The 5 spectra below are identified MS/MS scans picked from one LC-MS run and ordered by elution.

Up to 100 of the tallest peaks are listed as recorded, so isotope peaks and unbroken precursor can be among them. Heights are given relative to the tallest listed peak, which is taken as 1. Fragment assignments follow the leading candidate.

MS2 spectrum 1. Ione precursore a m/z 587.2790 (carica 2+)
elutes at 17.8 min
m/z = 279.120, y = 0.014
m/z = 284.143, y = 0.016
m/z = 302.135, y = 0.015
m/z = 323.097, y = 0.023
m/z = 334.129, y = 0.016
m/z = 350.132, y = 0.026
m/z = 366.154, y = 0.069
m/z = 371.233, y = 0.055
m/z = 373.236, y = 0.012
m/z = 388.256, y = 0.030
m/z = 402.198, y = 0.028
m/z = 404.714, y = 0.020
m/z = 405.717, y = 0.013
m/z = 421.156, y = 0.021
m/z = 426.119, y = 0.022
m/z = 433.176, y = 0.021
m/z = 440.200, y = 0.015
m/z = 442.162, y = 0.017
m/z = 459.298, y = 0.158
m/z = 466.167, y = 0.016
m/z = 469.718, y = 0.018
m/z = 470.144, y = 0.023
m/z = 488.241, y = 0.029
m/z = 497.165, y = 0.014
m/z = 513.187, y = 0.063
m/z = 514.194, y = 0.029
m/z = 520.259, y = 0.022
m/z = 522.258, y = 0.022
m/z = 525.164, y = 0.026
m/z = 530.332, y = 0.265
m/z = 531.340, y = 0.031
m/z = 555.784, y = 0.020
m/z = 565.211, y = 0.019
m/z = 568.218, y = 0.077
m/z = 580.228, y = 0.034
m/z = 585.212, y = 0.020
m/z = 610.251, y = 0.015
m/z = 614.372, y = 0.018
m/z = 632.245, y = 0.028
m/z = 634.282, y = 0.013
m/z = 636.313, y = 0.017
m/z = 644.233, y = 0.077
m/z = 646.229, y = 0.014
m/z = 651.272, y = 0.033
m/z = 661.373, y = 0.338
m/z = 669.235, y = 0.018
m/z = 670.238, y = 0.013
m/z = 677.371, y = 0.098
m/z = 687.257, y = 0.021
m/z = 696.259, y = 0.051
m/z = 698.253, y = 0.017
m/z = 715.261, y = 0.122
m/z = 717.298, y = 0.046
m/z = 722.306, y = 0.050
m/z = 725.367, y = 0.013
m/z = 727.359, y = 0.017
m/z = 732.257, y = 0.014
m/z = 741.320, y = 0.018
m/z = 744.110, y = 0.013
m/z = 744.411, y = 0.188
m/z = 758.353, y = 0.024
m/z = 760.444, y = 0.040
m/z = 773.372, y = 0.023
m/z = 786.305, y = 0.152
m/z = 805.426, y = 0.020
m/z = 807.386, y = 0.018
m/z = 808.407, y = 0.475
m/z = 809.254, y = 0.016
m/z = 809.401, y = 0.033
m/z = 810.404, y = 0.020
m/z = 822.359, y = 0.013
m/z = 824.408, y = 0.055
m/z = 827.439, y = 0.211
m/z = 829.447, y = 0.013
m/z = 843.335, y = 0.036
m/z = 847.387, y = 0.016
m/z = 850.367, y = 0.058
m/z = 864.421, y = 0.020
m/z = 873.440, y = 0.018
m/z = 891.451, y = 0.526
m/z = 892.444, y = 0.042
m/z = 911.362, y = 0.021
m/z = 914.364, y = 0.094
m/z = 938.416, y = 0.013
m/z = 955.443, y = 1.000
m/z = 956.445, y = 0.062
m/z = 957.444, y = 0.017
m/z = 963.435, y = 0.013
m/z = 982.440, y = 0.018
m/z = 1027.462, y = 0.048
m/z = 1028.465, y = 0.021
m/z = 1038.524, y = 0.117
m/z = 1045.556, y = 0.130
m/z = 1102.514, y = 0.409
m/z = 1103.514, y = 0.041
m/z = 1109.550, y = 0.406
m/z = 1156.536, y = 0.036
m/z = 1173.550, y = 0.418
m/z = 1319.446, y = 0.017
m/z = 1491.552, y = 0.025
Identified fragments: 388.256 [y3+ +QIK], 459.298 [y4+ +A], 530.332 [y5+ +A], 661.373 [y6+ +M], 808.407 [y7+ +M(ox)], 404.714 [y7++], 955.443 [y8+ +M(ox)], 1102.514 [y9+ +F], 366.154 [b3+ +AFM(ox)], 513.187 [b4+ +M(ox)], 644.233 [b5+ +M], 715.261 [b6+ +A], 786.305 [b7+ +A], 914.364 [b8+ +Q], 1027.462 [b9+ +I], 371.233 [y3-NH3+], 744.411 [y7-CH4SO+], 891.451 [y8-CH4SO+], 938.416 [y8-NH3+], 469.718 [y8-NH3++], 580.228 [b5-CH4SO+], 722.306 [b7-CH4SO+], 850.367 [b8-CH4SO+], 1173.550 [parent+], 426.119 [M(ox)M(ox)M internal], 514.194 [b4+ 13C], 531.340 [y5+ 13C], 956.445 [y8+ 13C], 957.444 [y8+ 13C2], 1028.465 [b9+ 13C], 1103.514 [y9+ 13C]
Peptide matches: {"AFM(ox)M(ox)MAAQIK": "95%"}
Modified residues: oxidation on M3 and oxidation on M4; Precursor error: +3.6 ppm; Cleavages seen: 9 of 9; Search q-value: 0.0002

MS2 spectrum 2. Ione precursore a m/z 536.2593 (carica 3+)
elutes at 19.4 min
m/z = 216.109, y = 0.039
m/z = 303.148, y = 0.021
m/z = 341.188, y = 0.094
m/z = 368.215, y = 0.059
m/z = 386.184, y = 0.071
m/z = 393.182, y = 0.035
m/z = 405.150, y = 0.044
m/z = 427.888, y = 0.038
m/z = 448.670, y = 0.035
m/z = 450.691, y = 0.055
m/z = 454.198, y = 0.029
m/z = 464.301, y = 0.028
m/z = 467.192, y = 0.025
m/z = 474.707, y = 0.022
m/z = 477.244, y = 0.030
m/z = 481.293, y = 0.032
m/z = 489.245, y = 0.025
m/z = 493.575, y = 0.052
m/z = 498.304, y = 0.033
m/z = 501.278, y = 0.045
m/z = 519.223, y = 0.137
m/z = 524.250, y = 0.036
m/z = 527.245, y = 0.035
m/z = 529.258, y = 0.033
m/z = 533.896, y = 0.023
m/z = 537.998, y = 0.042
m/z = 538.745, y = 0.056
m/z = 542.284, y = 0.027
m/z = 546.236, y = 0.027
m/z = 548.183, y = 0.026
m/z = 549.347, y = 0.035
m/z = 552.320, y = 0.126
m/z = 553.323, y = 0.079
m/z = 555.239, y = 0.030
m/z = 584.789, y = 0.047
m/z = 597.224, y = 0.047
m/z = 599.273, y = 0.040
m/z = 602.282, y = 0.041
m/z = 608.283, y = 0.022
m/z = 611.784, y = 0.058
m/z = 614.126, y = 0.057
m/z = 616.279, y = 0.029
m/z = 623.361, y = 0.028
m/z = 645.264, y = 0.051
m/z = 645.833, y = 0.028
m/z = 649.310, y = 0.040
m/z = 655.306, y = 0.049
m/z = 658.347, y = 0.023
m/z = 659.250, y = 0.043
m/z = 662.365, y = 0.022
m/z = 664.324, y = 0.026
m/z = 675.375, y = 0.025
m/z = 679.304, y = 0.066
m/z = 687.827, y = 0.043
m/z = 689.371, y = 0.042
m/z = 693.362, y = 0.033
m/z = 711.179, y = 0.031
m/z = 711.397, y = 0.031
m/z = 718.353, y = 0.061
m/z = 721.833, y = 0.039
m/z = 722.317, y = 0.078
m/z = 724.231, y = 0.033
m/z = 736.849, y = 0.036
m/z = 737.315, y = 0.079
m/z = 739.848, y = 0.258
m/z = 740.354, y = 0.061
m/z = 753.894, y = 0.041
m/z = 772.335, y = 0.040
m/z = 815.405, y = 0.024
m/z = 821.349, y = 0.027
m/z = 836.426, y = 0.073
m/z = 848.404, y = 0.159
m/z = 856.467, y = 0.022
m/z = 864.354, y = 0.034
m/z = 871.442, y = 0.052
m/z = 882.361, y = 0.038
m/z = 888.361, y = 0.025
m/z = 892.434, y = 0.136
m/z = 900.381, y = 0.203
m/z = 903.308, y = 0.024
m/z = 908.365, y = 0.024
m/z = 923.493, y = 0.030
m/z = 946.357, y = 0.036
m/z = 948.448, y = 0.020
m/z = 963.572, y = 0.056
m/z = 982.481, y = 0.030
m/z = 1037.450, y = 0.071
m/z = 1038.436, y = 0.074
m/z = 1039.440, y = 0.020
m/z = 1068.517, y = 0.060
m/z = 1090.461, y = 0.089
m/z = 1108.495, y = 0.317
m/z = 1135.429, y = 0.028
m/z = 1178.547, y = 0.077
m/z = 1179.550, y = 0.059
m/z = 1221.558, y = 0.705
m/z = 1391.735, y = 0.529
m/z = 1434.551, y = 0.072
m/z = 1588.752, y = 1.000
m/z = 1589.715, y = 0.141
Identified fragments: 393.182 [y3+ +MDK], 737.315 [y6+ +ESQ], 900.381 [y7+ +Y], 450.691 [y7++], 1037.450 [y8+ +H], 519.223 [y8++], 1221.558 [y10+ +LA], 739.848 [y13++ +SGL], 882.361 [y7-H2O+], 1090.461 [y9-H2O+], 546.236 [y9-NH3++], 602.282 [y10-H2O++], 687.827 [y12-NH3++], 552.320 [b6-H2O+], 689.371 [b7-H2O+], 1068.517 [b10-H2O+], 721.833 [b13-H2O++], 722.317 [b13-NH3++], 553.323 [b6-H2O+ 13C], 740.354 [y13++ 13C]
Peptide matches: {"QSGLLAHYESQMDK": "90%"}
Modified residues: none; Precursor error: +6.4 ppm; Cleavages seen: 6 of 13; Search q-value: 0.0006

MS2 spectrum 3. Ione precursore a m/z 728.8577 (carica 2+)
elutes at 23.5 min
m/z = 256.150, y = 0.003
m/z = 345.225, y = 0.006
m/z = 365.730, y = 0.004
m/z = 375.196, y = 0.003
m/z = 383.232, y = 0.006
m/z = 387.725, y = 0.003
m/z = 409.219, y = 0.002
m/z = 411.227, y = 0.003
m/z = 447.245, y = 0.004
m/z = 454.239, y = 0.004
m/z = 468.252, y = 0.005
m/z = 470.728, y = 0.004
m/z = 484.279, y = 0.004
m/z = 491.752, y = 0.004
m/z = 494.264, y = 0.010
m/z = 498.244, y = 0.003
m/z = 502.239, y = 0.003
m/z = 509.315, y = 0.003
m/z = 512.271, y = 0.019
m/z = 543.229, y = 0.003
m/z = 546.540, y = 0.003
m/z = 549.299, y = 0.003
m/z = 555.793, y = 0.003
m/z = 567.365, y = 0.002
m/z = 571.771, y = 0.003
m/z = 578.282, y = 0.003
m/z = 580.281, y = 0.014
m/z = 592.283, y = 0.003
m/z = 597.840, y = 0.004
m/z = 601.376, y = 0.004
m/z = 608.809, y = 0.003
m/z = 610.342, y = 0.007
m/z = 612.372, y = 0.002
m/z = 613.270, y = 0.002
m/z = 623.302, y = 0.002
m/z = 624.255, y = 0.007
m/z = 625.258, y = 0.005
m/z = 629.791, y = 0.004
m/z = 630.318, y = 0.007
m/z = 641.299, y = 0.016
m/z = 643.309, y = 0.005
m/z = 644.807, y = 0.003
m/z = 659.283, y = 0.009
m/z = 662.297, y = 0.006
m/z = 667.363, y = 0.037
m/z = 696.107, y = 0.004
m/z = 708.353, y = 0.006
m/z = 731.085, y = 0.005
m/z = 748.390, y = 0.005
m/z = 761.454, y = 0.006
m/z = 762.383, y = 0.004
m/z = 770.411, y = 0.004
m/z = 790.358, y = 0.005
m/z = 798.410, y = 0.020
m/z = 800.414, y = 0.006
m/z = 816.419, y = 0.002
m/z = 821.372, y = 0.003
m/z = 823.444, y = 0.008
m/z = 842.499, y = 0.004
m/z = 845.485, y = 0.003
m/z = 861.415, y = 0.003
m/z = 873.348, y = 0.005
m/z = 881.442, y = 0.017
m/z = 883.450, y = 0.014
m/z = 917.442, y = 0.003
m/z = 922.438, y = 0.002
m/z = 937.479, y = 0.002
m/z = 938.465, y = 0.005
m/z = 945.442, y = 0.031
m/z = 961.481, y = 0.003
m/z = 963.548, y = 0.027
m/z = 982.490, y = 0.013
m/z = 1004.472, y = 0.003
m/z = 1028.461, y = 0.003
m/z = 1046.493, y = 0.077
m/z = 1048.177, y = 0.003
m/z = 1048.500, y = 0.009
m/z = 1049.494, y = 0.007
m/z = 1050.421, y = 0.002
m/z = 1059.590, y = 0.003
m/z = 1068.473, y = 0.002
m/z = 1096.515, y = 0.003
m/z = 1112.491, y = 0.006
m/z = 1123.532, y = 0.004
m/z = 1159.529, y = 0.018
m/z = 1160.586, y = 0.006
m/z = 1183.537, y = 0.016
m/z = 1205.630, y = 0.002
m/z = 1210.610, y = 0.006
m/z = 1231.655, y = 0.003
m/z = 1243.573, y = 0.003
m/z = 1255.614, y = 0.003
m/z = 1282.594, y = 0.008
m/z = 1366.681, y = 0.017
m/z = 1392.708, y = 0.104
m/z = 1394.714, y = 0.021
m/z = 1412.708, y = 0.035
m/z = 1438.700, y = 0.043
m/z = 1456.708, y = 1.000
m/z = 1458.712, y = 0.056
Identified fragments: 345.225 [y3+ +AVR], 610.342 [y5+ +QH], 667.363 [y6+ +G], 798.410 [y7+ +M], 945.442 [y8+ +M(ox)], 1046.493 [y9+ +T], 580.281 [y10++ +I], 411.227 [b4+], 512.271 [b5+ +T], 790.358 [b7+ +M(ox)M], 1112.491 [b10+ +GQH], 1183.537 [b11+ +A], 1282.594 [b12+ +V], 881.442 [y8-CH4SO+], 982.490 [y9-CH4SO+], 1028.461 [y9-H2O+], 571.771 [y10-NH3++], 494.264 [b5-H2O+], 641.299 [b6-H2O+], 383.232 [a4+], 484.279 [a5+], 1456.708 [parent+]
Peptide matches: {"(pyro)-QSVITM(ox)MGQHAVR": "98%"}
Modified residues: cyclisation to pyroglutamate on the N-terminus and oxidation on M6; Precursor error: +3.2 ppm; Cleavages seen: 9 of 12

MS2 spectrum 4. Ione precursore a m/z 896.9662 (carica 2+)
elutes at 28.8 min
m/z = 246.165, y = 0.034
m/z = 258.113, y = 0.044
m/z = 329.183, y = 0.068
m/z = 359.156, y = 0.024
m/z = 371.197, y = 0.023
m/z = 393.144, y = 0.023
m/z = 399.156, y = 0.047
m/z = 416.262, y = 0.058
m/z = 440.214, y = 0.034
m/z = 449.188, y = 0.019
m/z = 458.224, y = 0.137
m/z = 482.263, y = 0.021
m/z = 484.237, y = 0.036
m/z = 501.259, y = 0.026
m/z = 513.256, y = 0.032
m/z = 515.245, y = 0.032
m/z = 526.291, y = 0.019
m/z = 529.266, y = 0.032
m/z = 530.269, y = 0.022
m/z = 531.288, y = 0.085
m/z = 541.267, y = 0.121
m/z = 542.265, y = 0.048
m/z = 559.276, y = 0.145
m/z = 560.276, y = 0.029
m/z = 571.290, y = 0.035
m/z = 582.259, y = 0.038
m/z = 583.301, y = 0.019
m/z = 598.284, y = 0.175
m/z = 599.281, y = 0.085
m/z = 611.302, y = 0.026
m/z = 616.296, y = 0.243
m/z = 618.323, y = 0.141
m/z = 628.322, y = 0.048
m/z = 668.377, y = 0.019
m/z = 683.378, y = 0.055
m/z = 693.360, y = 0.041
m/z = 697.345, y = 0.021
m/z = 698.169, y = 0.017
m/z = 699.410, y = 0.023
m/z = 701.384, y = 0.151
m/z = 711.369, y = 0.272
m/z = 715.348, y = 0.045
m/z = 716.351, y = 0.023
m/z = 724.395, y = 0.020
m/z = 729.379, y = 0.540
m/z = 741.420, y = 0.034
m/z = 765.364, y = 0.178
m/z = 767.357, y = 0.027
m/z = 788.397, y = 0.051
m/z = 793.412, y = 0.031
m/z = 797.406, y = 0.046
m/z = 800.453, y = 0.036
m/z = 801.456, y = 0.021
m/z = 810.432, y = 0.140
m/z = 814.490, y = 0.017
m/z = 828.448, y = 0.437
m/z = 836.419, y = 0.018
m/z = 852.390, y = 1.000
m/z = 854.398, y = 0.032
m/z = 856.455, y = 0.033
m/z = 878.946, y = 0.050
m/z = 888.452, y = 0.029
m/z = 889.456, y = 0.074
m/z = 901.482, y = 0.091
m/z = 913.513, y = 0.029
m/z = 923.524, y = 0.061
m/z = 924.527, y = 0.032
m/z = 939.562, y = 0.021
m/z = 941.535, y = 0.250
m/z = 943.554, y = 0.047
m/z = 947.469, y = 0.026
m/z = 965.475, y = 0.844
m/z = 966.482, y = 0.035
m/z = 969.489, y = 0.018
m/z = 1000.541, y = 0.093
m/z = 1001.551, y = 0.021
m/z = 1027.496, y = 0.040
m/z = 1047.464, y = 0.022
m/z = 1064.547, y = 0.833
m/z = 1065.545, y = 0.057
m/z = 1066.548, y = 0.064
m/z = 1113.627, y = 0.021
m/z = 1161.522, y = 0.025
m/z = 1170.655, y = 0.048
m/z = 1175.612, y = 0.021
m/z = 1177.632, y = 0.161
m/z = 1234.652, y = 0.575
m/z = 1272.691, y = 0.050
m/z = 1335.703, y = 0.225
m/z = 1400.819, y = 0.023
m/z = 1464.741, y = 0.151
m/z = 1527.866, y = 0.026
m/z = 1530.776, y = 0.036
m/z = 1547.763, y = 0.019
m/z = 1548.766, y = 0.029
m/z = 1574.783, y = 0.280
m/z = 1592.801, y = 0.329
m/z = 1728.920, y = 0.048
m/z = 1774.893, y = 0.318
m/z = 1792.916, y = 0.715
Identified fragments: 416.262 [y4+], 531.288 [y5+ +D], 618.323 [y6+ +S], 765.364 [y7+ +M(ox)], 852.390 [y8+ +S], 965.475 [y9+ +L], 1064.547 [y10+ +V], 1177.632 [y11+ +I], 1234.652 [y12+ +G], 1335.703 [y13+ +T], 1464.741 [y14+ +E], 1592.801 [y15+ +Q], 329.183 [b3+ +SLQ], 458.224 [b4+ +E], 559.276 [b5+ +T], 616.296 [b6+ +G], 729.379 [b7+ +I], 828.448 [b8+ +V], 941.535 [b9+ +L], 1175.612 [b11+ +SM(ox)], 1547.763 [b15+], 901.482 [y9-CH4SO+], 947.469 [y9-H2O+], 1000.541 [y10-CH4SO+], 1113.627 [y11-CH4SO+], 1170.655 [y12-CH4SO+], 1574.783 [y15-H2O+], 788.397 [y15-NH3++], 440.214 [b4-H2O+], 541.267 [b5-H2O+], 598.284 [b6-H2O+], 711.369 [b7-H2O+], 810.432 [b8-H2O+], 923.524 [b9-H2O+], 701.384 [a7+], 800.453 [a8+], 888.452 [parent-NH3++], 1792.916 [parent+], 359.156 [QET internal], 371.197 [LQE internal], 560.276 [b5+ 13C], 801.456 [a8+ 13C], 924.527 [b9-H2O+ 13C], 966.482 [y9+ 13C], 1001.551 [y10-CH4SO+ 13C], 1065.545 [y10+ 13C], 1066.548 [y10+ 13C2], 1548.766 [b15+ 13C]
Peptide matches: {"SLQETGIVLSM(ox)SDGIAR": "99%"}
Modified residues: oxidation on M11; Precursor error: +7.9 ppm; Cleavages seen: 13 of 16; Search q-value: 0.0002

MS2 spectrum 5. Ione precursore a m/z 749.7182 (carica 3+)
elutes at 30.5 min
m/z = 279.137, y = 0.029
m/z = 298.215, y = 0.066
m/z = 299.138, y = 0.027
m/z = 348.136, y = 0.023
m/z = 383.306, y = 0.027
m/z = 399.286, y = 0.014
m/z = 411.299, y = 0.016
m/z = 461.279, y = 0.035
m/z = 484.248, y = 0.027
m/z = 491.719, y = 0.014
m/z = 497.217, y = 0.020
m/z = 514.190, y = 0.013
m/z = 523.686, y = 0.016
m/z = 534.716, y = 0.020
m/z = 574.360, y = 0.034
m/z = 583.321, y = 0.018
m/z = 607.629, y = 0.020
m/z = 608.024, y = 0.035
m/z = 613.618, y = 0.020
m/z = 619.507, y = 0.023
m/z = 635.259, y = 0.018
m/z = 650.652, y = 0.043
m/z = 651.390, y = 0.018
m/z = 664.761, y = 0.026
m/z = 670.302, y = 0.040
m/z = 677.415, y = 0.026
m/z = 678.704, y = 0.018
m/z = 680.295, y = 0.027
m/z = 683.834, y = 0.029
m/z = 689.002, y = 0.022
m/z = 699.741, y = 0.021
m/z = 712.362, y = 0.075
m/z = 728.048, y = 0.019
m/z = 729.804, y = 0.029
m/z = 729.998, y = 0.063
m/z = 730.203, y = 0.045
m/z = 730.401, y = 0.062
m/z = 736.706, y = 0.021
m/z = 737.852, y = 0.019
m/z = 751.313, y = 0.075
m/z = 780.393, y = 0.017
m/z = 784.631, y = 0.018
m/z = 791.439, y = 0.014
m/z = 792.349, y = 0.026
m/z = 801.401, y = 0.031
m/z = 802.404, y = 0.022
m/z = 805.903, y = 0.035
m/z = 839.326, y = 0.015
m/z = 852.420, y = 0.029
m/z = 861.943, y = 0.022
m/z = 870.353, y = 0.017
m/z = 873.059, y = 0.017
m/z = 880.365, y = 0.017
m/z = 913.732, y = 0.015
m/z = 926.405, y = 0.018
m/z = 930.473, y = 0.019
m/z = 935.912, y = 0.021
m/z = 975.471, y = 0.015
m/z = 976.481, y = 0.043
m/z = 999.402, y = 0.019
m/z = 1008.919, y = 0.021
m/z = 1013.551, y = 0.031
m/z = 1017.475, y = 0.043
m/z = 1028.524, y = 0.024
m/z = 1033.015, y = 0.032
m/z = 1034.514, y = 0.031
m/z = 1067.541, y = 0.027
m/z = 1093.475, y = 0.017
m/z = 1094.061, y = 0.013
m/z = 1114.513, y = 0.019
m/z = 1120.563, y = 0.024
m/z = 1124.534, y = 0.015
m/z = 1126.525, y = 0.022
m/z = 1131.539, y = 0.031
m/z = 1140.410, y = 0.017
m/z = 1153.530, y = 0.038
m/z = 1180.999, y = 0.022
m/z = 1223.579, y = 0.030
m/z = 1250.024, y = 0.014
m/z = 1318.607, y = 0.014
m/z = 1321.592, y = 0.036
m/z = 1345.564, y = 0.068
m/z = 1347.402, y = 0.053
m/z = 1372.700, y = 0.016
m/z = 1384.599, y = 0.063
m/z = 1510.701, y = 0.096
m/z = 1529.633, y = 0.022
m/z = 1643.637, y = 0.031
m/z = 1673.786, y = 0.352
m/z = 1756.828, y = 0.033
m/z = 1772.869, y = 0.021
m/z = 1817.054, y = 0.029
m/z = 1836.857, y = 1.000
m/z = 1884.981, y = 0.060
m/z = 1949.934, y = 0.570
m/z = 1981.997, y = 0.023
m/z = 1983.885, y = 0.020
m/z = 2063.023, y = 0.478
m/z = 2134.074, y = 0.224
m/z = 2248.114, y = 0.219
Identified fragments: 852.420 [y8+], 712.362 [y13++], 1510.701 [y14+ +S], 1673.786 [y15+ +Y], 1836.857 [y16+ +Y], 1949.934 [y17+ +I], 975.471 [y17++], 650.652 [y17+++], 2063.023 [y18+ +I], 2134.074 [y19+ +A], 1067.541 [y19++], 298.215 [b3+ +IAI], 411.299 [b4+ +I], 574.360 [b5+ +Y], 1772.869 [y16-CH4SO+], 383.306 [a4+], 461.279 [AIIY internal]
Peptide matches: {"IAIIYYSTYGHIATM(ox)AESVK": "90%"}
Modified residues: oxidation on M15; Precursor error: +1.5 ppm; Cleavages seen: 8 of 19; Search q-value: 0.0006

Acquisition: The sample material stems from Phytophthora nicotianae. Sample details: material: zoospore flagella membrane fraction; time: zoospore stage; medium: V8 liquid medium, then 2% water agar for 7 days, zoospores released in water; extract: membrane-enriched (Mem-PER), SDS-PAGE gel band in-gel tryptic digest. Protein cleavage by trypsin. The data come from timsTOF Pro.